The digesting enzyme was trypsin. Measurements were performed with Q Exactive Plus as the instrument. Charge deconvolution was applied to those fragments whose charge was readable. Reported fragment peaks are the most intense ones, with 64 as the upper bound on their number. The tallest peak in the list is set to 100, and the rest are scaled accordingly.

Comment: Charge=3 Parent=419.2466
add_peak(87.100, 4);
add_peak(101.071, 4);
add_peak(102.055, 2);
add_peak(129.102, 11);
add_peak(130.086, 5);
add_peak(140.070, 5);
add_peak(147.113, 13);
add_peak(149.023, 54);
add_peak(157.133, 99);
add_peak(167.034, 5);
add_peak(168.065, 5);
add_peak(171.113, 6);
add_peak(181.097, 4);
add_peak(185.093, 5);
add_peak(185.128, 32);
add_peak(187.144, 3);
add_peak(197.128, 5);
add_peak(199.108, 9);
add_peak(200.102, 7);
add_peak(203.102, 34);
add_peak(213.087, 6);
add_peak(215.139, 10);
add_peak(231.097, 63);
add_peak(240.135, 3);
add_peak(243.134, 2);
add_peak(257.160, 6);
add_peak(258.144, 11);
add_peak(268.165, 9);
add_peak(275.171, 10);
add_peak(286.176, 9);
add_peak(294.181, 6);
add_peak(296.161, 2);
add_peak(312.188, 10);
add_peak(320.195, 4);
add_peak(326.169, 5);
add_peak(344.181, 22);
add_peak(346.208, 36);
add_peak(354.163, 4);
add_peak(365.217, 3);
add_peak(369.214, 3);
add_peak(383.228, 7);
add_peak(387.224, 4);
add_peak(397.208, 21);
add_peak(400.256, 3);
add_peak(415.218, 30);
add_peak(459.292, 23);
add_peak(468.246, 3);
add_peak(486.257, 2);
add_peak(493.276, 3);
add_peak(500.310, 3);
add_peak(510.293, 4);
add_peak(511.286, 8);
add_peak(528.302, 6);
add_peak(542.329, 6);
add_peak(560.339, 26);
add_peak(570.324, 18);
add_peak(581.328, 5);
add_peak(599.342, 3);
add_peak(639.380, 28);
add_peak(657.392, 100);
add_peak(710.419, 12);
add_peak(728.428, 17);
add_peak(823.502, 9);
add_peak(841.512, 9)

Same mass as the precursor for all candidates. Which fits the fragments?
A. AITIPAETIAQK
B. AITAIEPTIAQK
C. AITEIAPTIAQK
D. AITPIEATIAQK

Choice C, AITEIAPTIAQK. Per candidate, the matched b and y ions number 7 for A, 9 for B, 13 for C and 8 for D.

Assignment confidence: high
Peak annotations:
147.113  y(1) +K
275.171  y(2) +Q
346.208  y(3) +A
459.292  y(4) +I
560.339  y(5) +T
657.392  y(6) +P
728.428  y(7) +A
841.512  y(8) +I
185.128  b(2) +AI
286.176  b(3) +T
415.218  b(4) +E
528.302  b(5) +I
599.342  b(6) +A
129.102  y(1)-H2O
130.086  y(1)-NH3
257.160  y(2)-H2O
258.144  y(2)-NH3
542.329  y(5)-H2O
639.380  y(6)-H2O
320.195  y(6)-H2O++
710.419  y(7)-H2O
823.502  y(8)-H2O
268.165  b(3)-H2O
397.208  b(4)-H2O
510.293  b(5)-H2O
581.328  b(6)-H2O
157.133  a(2)
387.224  a(4)
500.310  a(5)
171.113  internal PT-CO
181.097  internal PT-H2O
187.144  internal IT-CO
197.128  internal IT-H2O
199.108  internal PT
200.102  internal AQ
203.102  internal TE-CO
213.087  internal TE-H2O
215.139  internal IT
231.097  internal TE
243.134  internal EI
326.169  internal ITE-H2O
344.181  internal ITE
383.228  internal IAPT
511.286  internal PTIAQ
101.071  immonium Q
102.055  immonium E